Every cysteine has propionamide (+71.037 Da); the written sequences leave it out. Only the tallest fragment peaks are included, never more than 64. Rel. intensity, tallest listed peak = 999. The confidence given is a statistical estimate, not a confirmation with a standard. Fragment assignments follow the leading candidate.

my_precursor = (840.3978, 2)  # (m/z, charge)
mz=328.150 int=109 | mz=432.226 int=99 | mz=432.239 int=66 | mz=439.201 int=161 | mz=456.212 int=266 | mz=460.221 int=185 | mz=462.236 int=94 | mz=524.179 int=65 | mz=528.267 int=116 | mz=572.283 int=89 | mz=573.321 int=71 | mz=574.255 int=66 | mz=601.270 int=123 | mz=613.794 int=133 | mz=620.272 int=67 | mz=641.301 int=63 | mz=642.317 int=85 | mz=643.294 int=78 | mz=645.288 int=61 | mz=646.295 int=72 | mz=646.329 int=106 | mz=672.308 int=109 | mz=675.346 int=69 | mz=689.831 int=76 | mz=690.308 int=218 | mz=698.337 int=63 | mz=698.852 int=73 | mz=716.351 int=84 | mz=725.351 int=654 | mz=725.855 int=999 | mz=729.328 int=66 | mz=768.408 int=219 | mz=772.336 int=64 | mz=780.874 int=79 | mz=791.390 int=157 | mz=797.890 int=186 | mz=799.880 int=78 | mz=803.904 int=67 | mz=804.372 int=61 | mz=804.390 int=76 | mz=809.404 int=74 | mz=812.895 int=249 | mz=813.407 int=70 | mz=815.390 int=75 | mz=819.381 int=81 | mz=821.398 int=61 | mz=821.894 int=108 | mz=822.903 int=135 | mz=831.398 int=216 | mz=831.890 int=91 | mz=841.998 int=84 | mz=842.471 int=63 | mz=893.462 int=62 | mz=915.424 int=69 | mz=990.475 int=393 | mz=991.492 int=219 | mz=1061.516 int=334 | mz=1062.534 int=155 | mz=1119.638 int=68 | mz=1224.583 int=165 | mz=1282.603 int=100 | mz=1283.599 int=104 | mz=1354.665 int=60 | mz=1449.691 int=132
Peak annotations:
646.329: y5
990.475: y8
1061.516: y9
1224.583: y10
641.301: y11^2
1449.691: y13
725.351: y13^2
328.150: b3
456.212: b5
690.308: b7
831.398: p-H2O^2
831.890: p-NH3^2
460.221: PAGYA internal
725.855: y13^2 13C
Candidate sequences: {"ETPAGYAGLCQAHYK": "firm"}
Molecular formula: C74H110N20O23S | Monoisotopic mass: 1678.7773 Da | Intensity explained: 45% | Protein: E3 ubiquitin-protein ligase RNF31 (RNF31, Q96EP0)

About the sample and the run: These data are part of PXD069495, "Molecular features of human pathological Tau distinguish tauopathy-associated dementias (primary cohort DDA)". The origin of the sample is Homo sapiens. Sample details: material: cerebral cortex; clinical group: chronic traumatic encephalopathy; extract: sarkosyl-insoluble fraction. Enzyme used for proteolysis: trypsin. Data were collected on timsTOF Pro.